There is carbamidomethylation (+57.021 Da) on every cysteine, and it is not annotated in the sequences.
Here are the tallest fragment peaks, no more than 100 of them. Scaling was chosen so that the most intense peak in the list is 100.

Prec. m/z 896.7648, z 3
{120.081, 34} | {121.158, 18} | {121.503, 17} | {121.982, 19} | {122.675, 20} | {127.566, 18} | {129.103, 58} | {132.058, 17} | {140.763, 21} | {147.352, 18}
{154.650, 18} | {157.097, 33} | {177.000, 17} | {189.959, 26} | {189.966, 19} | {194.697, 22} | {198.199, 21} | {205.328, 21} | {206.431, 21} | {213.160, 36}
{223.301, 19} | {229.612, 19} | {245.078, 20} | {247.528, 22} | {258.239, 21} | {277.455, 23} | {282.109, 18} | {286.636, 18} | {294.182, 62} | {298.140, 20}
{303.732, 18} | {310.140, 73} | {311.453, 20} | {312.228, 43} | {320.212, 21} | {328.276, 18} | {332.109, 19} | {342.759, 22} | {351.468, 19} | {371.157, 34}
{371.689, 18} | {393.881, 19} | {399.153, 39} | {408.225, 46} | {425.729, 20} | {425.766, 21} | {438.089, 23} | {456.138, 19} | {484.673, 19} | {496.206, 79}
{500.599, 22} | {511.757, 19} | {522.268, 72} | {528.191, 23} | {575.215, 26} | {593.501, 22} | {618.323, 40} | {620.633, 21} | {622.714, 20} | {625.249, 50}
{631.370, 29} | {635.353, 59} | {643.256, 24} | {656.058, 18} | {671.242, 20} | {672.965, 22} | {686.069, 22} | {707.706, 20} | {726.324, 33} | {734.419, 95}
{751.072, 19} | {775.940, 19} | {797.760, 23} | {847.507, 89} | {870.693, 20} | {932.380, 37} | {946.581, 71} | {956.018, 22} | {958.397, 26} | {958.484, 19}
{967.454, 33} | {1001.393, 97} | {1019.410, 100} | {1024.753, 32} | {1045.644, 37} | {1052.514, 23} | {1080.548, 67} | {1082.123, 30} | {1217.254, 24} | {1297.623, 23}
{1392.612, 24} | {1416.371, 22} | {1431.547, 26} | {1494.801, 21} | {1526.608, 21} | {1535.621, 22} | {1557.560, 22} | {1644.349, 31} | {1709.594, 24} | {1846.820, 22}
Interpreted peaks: 294.18: y2 +FK, 408.23: y3 +N, 522.27: y4 +N, 635.35: y5 +L, 734.42: y6 +V, 847.51: y7 +I, 946.58: y8 +V, 1045.64: y9 +V, 157.10: b1 +[Carbamyl]-I, 932.38: b8, 1019.41: b9 +S, 618.32: y5-17, 1001.39: b9-18, 129.10: a1, 310.14: internal-PPD, 312.23: internal-VVI, 399.15: internal-PDAD, 496.21: internal-PPDAD, 625.25: internal-PPDADE, 120.08: Imm-F
Peptide: [Carbamyl]-IYSHDGTDSPPDADEVVIVLNNFK
Est. probability: 90%
Alternative assignments: none in contention
Monoisotopic mass: 2687.2715 Da; Backbone bonds with an ion: 11 of 23; From protein: UDP-glucose:glycoprotein glucosyltransferase 1 (UGGT1, Q9NYU2); Residues: 1178-1201; Precursor neutral mass: 2687.273 Da; Order not shown by the fragments: Y2-D8, P10-E15, F23-K24

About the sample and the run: Sample origin: Homo sapiens. The sample: clinical group: histologically normal; time: fetal; material: ovary; extract: basic reversed-phase peptide fractionation; method: basic reversed-phase fractionation, LTQ Orbitrap Elite; fraction: 23. Peptides were generated by digestion with trypsin. The data were collected using HCD fragmentation.